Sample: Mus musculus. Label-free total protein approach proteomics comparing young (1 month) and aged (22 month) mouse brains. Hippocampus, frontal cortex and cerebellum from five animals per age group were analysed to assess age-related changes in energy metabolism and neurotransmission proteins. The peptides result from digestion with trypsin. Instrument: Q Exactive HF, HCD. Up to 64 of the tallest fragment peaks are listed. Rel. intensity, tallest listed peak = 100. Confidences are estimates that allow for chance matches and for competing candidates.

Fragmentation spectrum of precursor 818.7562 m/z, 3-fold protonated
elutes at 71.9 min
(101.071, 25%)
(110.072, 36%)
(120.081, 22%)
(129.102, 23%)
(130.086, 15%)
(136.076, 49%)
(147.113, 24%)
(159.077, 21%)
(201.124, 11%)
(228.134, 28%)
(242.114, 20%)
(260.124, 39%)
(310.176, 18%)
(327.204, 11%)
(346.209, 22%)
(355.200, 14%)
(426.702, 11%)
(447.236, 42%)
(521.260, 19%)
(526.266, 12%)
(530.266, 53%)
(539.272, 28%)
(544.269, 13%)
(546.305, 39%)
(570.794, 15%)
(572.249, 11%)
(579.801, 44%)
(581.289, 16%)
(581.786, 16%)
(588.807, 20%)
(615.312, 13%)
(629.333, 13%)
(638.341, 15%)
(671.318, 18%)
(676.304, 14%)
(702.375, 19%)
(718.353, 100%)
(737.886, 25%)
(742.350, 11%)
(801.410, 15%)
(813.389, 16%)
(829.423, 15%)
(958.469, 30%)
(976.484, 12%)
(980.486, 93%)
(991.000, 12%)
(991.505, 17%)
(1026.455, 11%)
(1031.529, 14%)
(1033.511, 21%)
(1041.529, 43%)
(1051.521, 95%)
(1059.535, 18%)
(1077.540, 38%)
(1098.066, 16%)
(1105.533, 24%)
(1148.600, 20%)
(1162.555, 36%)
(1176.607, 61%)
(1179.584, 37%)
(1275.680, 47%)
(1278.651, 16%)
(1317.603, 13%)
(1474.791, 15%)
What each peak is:
101.071	imm(Q)
110.072	imm(H)
129.102	y(1)-H2O+
130.086	y(1)-NH3+
136.076	imm(Y)
147.113	y(1)+
159.077	b(2)+
201.124	internal TV
228.134	internal VQ
242.114	b(3)-H2O+
260.124	b(3)+
310.176	y(2)+
327.204	internal VVQ
355.200	b(4)-H2O+
447.236	y(3)+
526.266	y(9)++
530.266	b(10)-H2O++
539.272	b(10)++
546.305	y(4)+
579.801	b(11)-H2O++
581.289	y(10)-H2O++
581.786	y(10)-NH3++
588.807	b(11)++
629.333	b(12)-H2O++
638.341	b(12)++
702.375	b(13)++
718.353	y(6)+
737.886	b(14)++
958.469	b(9)-H2O+
976.484	b(9)+
980.486	y(8)+
991.000	y(17)++
991.505	y(17)++ isotope
1033.511	y(9)-H2O+
1041.529	y(18)++
1051.521	y(9)+
1059.535	b(10)-H2O+
1077.540	b(10)+
1098.066	y(19)++
1148.600	y(20)++
1162.555	y(10)-NH3+
1176.607	b(11)+
1179.584	y(10)+
1275.680	b(12)+
1278.651	y(11)+
Best candidate: TGTLTTNRMTVVQAYVGDVHYK, 0.99
PTMs: none; Molecular formula: C107H172N30O34S; Calculated mass: 2453.2373 Da; From protein: Plasma membrane calcium-transporting ATPase 2 (Atp2b2, Q9R0K7); Residues: 456-477; Taxon: Mus musculus; Neutral mass: 2453.247 Da